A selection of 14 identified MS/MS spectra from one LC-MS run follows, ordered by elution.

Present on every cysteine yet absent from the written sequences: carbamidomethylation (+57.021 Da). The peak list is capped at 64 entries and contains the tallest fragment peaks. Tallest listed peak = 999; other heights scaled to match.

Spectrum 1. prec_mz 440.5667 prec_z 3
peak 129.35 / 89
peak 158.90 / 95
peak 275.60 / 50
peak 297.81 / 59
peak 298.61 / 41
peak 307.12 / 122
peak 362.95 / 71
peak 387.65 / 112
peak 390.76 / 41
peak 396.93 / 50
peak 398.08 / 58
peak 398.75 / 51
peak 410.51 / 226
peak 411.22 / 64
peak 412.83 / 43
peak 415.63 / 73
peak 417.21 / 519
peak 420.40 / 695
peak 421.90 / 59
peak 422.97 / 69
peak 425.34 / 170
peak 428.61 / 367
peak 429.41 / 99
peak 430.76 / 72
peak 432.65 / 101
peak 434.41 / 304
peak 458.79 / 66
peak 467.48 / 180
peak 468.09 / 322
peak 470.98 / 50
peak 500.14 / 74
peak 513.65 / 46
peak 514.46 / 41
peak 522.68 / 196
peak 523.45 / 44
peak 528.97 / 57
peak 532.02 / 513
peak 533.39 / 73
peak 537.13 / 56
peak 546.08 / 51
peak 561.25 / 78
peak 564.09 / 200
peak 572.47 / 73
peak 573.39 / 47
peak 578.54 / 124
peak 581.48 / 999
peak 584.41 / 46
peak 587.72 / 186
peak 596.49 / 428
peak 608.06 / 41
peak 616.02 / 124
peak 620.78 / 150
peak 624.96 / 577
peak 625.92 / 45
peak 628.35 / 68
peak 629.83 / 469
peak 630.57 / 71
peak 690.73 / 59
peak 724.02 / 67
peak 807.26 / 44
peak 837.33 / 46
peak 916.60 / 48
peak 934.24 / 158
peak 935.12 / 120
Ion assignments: {"307.12": "y2", "564.09": "y4", "837.33": "y6", "934.24": "y7", "468.09": "y7 2+", "532.02": "y8 2+", "581.48": "y9 2+", "624.96": "y10 2+", "158.90": "b2", "596.49": "b6", "587.72": "b10 2+", "522.68": "y8-H2O 2+", "616.02": "y10-H2O 2+", "417.21": "y3-H2O or y10 3+", "578.54": "b10-H2O 2+ or b10-NH3 2+", "935.12": "y7 13C"}
Rank 1: ASVKPICEKCK 0.99
Monoisotopic mass: 1318.6737 Da
Explained intensity: 49%

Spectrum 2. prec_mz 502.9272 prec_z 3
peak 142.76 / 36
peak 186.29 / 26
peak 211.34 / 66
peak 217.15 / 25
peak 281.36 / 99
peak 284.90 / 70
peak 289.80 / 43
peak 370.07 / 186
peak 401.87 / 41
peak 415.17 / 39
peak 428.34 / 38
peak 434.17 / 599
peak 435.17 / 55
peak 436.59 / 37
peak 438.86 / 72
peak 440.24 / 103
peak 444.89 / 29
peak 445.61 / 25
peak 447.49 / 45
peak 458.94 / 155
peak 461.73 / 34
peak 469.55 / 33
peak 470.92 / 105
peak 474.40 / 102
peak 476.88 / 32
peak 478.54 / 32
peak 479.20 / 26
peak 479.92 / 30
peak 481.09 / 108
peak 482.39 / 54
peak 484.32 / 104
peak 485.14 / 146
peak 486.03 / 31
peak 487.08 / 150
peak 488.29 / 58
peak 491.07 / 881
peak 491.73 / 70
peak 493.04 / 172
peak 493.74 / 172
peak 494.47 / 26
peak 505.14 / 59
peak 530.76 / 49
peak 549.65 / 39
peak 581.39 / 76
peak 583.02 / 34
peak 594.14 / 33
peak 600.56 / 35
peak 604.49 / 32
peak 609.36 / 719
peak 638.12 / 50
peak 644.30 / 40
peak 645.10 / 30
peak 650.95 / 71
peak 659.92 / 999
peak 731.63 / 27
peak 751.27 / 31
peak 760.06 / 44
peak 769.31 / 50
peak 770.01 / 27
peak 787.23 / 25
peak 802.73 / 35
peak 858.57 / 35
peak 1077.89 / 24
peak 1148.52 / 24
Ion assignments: {"370.07": "y7 2+", "434.17": "y8 2+", "609.36": "y11 2+", "659.92": "y12 2+", "440.24": "y12 3+", "769.31": "b7", "530.76": "b10 2+"}
Rank 1: STTPRPEGSFSKGR 0.99
Monoisotopic mass: 1505.7587 Da
Explained intensity: 40%

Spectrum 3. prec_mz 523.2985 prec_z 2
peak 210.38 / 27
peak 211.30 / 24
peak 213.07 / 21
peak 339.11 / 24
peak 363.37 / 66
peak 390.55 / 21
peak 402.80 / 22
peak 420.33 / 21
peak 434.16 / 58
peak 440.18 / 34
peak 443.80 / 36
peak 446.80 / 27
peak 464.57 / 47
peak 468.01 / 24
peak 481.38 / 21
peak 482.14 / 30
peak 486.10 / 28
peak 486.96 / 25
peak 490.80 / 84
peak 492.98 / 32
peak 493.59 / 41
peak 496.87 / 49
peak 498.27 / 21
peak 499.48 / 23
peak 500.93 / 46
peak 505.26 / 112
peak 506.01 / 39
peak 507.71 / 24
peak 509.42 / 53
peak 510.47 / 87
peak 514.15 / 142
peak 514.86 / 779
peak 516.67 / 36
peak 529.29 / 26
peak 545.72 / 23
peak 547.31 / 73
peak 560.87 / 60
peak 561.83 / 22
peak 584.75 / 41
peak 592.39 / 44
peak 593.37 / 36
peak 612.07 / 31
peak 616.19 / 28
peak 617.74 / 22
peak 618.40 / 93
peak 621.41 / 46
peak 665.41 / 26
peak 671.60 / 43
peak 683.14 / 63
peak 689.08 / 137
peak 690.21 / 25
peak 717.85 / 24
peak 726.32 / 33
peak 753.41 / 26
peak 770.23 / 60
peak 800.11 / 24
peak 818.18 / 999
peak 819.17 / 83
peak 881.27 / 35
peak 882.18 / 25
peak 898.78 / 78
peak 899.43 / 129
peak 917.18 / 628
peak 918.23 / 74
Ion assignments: {"434.16": "y4", "547.31": "y5", "618.40": "y6", "689.08": "y7", "818.18": "y8", "917.18": "y9", "683.14": "b7", "770.23": "b8", "899.43": "b9", "339.11": "b3-H2O", "482.14": "b5-NH3", "881.27": "b9-H2O", "514.15": "prec-H2O 2+", "690.21": "y7 13C", "819.17": "y8 13C", "918.23": "y9 13C"}
Rank 1: KVEAALASEK 0.99
Monoisotopic mass: 1044.5815 Da
Explained intensity: 51%

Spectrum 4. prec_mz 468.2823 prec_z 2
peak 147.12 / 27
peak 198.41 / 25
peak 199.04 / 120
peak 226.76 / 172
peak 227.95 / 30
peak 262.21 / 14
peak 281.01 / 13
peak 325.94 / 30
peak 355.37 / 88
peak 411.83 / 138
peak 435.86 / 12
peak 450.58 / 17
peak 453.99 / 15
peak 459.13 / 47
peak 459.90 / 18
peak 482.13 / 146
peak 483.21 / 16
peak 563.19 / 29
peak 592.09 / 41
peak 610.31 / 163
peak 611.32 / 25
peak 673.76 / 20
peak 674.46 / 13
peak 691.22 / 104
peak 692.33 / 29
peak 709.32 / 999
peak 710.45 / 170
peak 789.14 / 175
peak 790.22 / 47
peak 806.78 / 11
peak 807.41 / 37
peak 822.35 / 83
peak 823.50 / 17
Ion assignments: {"147.12": "y1", "482.13": "y4", "610.31": "y5", "709.32": "y6", "355.37": "y6 2+", "822.35": "y7", "411.83": "y7 2+", "325.94": "b3", "789.14": "b7", "592.09": "y5-H2O", "691.22": "y6-H2O", "199.04": "a2", "459.13": "prec-H2O 2+", "483.21": "y4 13C", "611.32": "y5 13C", "710.45": "y6 13C", "790.22": "b7 13C", "823.50": "y7 13C"}
Rank 1: IIVKGYDK 0.99
Monoisotopic mass: 934.5488 Da
Explained intensity: 84%

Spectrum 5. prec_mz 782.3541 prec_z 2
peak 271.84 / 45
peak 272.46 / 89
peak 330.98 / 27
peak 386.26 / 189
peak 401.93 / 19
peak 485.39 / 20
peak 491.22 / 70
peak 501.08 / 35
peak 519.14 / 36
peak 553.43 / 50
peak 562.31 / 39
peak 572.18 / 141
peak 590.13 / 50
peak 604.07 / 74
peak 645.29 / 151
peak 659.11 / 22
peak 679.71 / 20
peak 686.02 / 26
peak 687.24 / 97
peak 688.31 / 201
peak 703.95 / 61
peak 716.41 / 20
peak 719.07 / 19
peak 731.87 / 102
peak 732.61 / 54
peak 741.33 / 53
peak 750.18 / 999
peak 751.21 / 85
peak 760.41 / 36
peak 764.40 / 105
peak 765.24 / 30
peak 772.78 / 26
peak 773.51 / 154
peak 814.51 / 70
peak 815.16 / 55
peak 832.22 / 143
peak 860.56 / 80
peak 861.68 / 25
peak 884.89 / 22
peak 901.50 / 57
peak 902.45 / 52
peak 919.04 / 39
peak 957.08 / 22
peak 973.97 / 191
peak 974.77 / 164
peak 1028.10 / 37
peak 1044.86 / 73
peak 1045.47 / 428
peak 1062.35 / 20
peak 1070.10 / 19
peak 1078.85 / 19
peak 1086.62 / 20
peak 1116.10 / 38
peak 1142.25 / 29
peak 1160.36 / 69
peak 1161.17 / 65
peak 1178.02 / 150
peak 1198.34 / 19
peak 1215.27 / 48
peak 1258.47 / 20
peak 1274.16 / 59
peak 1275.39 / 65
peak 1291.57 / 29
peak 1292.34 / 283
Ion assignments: {"386.26": "y3", "485.39": "y4", "645.29": "y5", "860.56": "y7", "1045.47": "y9", "688.31": "y12 2+", "731.87": "y13 2+", "519.14": "b5", "590.13": "b6", "832.22": "b8", "1292.34": "b12", "330.98": "b3-H2O", "501.08": "b5-H2O", "572.18": "b6-H2O", "687.24": "b7-NH3", "901.50": "b9-H2O", "1062.35": "b10-NH3", "1160.36": "b11-H2O", "1275.39": "b12-NH3", "491.22": "a5", "562.31": "a6", "773.51": "prec-H2O 2+", "861.68": "y7 13C"}
Rank 1: TSCGIANQSCVNPR 0.99
Monoisotopic mass: 1562.6930 Da
Explained intensity: 45%

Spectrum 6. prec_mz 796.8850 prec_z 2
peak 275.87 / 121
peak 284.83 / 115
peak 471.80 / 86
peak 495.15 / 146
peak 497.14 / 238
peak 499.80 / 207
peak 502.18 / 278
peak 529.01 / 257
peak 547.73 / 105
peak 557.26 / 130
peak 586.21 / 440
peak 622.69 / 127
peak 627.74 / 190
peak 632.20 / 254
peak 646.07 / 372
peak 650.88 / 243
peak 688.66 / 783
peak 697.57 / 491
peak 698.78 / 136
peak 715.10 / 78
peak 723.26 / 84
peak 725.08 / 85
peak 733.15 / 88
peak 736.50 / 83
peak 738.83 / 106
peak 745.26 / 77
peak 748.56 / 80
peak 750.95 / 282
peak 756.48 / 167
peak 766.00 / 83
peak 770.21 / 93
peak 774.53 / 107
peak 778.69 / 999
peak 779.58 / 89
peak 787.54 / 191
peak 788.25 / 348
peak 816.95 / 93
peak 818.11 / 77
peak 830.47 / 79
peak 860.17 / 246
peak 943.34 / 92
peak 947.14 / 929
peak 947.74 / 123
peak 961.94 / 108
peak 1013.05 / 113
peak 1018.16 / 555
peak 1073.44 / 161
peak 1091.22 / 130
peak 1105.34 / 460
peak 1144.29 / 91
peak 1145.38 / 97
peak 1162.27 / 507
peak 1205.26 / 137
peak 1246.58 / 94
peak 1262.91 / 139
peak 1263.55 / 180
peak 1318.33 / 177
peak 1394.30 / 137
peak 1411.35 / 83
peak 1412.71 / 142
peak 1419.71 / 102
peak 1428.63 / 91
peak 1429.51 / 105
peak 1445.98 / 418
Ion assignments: {"502.18": "y4", "745.26": "y6", "860.17": "y7", "947.14": "y8", "1018.16": "y9", "1105.34": "y10", "1162.27": "y11", "1263.55": "y12", "632.20": "y12 2+", "1394.30": "y13", "697.57": "y13 2+", "646.07": "b7", "733.15": "b8", "1091.22": "b11", "1205.26": "b12", "1318.33": "b13", "1144.29": "y11-H2O", "688.66": "y13-H2O 2+", "715.10": "b8-H2O", "1429.51": "b14-NH3", "787.54": "prec-H2O 2+"}
Rank 1: VVMTGSASDNENLQK 0.99
Monoisotopic mass: 1591.7512 Da
Explained intensity: 47%

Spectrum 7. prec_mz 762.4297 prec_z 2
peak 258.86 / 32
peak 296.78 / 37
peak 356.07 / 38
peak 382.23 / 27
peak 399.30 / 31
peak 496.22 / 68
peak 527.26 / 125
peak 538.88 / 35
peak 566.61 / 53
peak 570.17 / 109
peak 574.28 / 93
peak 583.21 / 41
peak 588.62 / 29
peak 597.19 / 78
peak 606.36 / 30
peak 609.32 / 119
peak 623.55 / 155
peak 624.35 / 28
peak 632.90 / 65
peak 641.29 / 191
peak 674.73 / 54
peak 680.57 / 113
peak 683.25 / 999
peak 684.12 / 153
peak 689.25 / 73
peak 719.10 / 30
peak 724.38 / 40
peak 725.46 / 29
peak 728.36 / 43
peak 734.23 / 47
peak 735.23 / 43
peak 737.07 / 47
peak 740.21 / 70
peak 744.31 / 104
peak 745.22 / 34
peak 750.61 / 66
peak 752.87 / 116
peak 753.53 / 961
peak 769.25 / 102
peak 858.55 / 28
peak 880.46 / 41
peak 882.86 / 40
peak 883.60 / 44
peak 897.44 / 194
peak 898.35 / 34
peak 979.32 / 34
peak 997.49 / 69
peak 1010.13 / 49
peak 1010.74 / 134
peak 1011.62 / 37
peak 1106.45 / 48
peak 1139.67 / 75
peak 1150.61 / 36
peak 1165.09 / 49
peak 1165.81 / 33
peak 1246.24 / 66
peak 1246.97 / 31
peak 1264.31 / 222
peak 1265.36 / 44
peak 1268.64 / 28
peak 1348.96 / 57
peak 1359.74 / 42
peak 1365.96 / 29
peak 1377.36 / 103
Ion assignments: {"527.26": "y5", "641.29": "y6", "769.25": "y7", "897.44": "y8", "1010.74": "y9", "1139.67": "y10", "570.17": "y10 2+", "1268.64": "y11", "683.25": "y12 2+", "997.49": "b9", "1264.31": "b12", "1377.36": "b13", "880.46": "y8-NH3", "496.22": "b5-H2O", "609.32": "b6-H2O", "979.32": "b9-H2O", "574.28": "b11-H2O 2+", "1359.74": "b13-H2O", "753.53": "prec-H2O 2+", "898.35": "y8 13C", "1011.62": "y9 13C", "1265.36": "b12 13C"}
Rank 1: GTPEEIQKNPAVIK 0.99
Monoisotopic mass: 1522.8355 Da
Explained intensity: 63%

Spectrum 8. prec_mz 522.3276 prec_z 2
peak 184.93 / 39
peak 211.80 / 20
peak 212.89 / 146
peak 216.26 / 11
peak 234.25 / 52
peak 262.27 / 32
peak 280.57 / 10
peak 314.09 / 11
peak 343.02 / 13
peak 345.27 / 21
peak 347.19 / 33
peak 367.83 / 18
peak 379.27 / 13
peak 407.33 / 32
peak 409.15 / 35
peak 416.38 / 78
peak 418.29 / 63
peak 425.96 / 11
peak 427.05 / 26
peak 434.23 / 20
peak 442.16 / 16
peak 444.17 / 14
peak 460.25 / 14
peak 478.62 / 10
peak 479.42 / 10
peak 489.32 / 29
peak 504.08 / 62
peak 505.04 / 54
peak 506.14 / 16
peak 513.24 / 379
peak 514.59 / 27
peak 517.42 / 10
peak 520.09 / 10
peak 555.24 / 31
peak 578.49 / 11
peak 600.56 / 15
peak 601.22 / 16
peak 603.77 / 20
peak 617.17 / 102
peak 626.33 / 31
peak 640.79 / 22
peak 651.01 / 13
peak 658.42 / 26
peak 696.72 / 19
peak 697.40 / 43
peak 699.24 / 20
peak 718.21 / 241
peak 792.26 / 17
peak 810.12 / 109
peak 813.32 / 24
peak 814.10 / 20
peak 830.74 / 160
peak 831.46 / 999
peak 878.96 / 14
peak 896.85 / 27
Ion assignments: {"234.25": "y2", "347.19": "y3", "418.29": "y4", "489.32": "y5", "617.17": "y6", "718.21": "y7", "831.46": "y8", "416.38": "y8 2+", "212.89": "b2", "427.05": "b4", "555.24": "b5", "626.33": "b6", "697.40": "b7", "810.12": "b8", "813.32": "y8-H2O", "409.15": "b4-H2O", "513.24": "prec-H2O 2+"}
Rank 1: LVLTQAALSK 0.99
Monoisotopic mass: 1042.6386 Da
Explained intensity: 73%

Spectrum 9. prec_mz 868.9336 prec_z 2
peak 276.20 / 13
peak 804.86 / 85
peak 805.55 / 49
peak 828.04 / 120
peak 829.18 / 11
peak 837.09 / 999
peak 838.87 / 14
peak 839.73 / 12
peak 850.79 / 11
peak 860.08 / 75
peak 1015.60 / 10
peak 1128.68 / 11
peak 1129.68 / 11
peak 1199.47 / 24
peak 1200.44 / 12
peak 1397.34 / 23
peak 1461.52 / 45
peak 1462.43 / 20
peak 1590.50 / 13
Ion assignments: {"276.20": "y2", "1015.60": "b9", "1128.68": "b10", "1199.47": "b11", "1461.52": "b13", "860.08": "prec-H2O 2+", "1200.44": "b11 13C", "1462.43": "b13 13C"}
Rank 1: RPIITEASM(ox)LAM(ox)DEK 0.90
Monoisotopic mass: 1735.8485 Da
Explained intensity: 14%

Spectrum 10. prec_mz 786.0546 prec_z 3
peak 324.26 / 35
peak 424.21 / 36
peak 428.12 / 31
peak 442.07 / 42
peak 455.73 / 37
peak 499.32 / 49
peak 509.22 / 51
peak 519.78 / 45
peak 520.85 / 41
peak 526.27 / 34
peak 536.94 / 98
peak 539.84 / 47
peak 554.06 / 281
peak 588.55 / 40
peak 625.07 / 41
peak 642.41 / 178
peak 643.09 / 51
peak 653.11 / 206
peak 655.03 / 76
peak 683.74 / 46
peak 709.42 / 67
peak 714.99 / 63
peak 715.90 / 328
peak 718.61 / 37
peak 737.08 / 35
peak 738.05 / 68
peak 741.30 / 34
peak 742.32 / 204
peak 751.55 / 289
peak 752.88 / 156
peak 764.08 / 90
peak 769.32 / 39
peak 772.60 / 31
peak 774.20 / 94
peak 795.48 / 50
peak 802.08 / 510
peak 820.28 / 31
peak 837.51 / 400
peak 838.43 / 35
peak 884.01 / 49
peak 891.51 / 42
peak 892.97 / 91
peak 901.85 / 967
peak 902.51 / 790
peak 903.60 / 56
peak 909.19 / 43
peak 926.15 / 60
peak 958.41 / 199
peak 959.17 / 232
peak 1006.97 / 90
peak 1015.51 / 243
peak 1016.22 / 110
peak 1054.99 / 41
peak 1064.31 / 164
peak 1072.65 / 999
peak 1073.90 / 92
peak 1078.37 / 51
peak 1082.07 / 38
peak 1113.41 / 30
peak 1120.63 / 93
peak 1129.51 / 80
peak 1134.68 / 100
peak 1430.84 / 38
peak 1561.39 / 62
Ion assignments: {"795.48": "y6", "455.73": "y7 2+", "499.32": "y8 2+", "642.41": "y11 2+", "1430.84": "y12", "715.90": "y12 2+", "751.55": "y13 2+", "802.08": "y14 2+", "837.51": "y15 2+", "901.85": "y16 2+", "958.41": "y17 2+", "1015.51": "y18 2+", "1072.65": "y19 2+", "1129.51": "y20 2+", "742.32": "y13-H2O 2+", "892.97": "y16-H2O 2+", "424.21": "b4-NH3", "714.99": "b14-H2O 2+", "1006.97": "y18-NH3 2+ or y18-H2O 2+"}
Rank 1: VLNNIEATAFGNDSDVKETYR 0.99
Monoisotopic mass: 2355.1343 Da
Explained intensity: 55%

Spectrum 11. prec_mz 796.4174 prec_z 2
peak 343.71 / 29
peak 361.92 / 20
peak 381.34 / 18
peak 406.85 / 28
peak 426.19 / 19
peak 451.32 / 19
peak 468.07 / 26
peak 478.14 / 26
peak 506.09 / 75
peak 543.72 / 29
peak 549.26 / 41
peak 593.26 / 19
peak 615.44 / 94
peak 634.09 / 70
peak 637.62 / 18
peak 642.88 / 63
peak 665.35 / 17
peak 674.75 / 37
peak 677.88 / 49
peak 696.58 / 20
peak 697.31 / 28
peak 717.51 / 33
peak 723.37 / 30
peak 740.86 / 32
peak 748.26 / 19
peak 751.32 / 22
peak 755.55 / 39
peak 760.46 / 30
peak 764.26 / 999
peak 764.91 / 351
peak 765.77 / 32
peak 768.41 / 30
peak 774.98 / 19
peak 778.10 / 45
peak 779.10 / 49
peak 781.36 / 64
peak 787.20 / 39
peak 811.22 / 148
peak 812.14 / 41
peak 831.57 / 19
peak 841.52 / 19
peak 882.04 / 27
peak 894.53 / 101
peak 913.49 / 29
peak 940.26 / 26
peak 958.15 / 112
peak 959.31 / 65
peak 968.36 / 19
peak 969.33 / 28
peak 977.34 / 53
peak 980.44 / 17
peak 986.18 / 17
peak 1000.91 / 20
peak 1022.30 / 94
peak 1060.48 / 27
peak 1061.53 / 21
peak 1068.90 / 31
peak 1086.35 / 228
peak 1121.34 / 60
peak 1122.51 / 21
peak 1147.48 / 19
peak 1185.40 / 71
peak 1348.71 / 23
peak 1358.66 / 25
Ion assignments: {"468.07": "y4", "811.22": "y7", "958.15": "y8", "1086.35": "y9", "543.72": "y9 2+", "1185.40": "y10", "674.75": "y11 2+", "406.85": "b4", "506.09": "b5", "634.09": "b6", "977.34": "b9", "940.26": "y8-H2O", "764.26": "b7-NH3", "478.14": "a5", "787.20": "prec-H2O 2+", "812.14": "y7 13C"}
Rank 1: SGVYVKM(ox)PVFSFSK 0.99
Monoisotopic mass: 1590.8116 Da
Explained intensity: 51%

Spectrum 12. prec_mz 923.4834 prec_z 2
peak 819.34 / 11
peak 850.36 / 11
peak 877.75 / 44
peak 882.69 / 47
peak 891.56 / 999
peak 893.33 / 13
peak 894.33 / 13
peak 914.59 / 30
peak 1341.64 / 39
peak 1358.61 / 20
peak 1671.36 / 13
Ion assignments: {"819.34": "y7", "1358.61": "y12", "1341.64": "y12-NH3", "914.59": "prec-H2O 2+"}
Rank 1: M(ox)NLIPTVIEQSSRGER 0.90
Monoisotopic mass: 1844.9414 Da
Explained intensity: 8%

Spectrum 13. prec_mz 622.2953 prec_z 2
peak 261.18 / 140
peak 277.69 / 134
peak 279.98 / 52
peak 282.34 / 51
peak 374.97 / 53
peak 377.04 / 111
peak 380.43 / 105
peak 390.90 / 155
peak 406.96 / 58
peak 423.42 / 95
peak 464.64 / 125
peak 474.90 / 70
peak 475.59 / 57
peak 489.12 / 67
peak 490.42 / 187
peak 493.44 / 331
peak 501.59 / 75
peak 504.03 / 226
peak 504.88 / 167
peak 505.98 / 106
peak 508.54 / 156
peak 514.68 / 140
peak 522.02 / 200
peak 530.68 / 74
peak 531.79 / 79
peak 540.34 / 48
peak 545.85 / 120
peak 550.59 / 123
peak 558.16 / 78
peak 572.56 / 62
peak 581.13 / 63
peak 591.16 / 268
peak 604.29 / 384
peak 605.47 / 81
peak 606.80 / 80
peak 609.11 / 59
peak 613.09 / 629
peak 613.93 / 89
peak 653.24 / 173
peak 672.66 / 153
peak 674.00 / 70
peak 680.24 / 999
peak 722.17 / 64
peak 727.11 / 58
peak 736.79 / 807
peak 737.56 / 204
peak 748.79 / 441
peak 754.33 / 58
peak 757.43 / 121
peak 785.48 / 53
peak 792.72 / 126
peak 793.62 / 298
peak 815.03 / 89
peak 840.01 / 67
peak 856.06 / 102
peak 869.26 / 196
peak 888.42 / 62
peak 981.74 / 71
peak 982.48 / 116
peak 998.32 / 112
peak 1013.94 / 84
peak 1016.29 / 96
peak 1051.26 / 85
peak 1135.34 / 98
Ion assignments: {"591.16": "y5", "722.17": "y6", "1016.29": "y8", "508.54": "y8 2+", "558.16": "y9 2+", "522.02": "b5", "653.24": "b6", "754.33": "b7", "982.48": "b9", "998.32": "y8-H2O", "504.03": "b5-H2O", "1051.26": "b10-H2O", "869.26": "b8 or y7", "613.09": "prec-H2O 2+"}
Rank 1: GAVM(ox)FMTDLSR 0.98
Monoisotopic mass: 1242.5737 Da
Explained intensity: 25%

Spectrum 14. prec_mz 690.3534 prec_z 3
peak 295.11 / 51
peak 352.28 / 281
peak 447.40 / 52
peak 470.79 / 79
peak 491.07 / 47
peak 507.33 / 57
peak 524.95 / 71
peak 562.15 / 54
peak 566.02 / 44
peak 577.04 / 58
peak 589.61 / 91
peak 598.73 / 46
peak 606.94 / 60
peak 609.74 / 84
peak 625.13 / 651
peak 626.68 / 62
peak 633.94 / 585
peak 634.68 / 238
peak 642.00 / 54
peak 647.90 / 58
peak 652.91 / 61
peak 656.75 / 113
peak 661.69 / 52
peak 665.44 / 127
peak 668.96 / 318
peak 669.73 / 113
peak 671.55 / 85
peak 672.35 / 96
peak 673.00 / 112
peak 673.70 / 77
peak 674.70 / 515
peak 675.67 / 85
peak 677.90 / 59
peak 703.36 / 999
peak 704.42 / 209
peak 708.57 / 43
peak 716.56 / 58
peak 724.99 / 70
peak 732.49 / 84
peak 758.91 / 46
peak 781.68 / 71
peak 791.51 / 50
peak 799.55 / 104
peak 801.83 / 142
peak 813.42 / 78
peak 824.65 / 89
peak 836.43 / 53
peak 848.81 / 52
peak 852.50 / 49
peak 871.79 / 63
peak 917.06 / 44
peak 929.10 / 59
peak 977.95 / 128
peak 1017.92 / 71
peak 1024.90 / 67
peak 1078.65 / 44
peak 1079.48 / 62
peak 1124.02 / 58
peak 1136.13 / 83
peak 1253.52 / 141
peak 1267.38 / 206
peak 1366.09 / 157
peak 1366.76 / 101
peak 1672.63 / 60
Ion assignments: {"507.33": "y4", "703.36": "y6", "352.28": "y6 2+", "673.00": "y12 2+", "447.40": "b4", "562.15": "b5", "598.73": "b10 2+", "633.94": "b11 2+", "1366.76": "b12", "732.49": "b13 2+", "836.43": "b7-NH3", "625.13": "b11-H2O 2+", "674.70": "b12-H2O 2+", "704.42": "y6 13C"}
Rank 1: AIFDDYKELTAVPVSMNR 0.90
Monoisotopic mass: 2068.0299 Da
Explained intensity: 47%

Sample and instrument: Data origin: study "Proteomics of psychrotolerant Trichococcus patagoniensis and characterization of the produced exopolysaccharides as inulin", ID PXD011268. The specimen is from Trichococcus patagoniensis. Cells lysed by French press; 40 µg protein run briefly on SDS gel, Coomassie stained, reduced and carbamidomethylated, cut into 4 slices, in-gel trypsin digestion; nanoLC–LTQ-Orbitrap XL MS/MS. Conditions of this sample: strain: DSM 18806T; material: cells; treatment: growth at 30 °C; extract: French press lysate, in-gel tryptic digest; fraction: gel slice d. enzyme=trypsin. Which fragmentation method? CID. Fragments were measured at unit resolution, so match them within 0.5 m/z.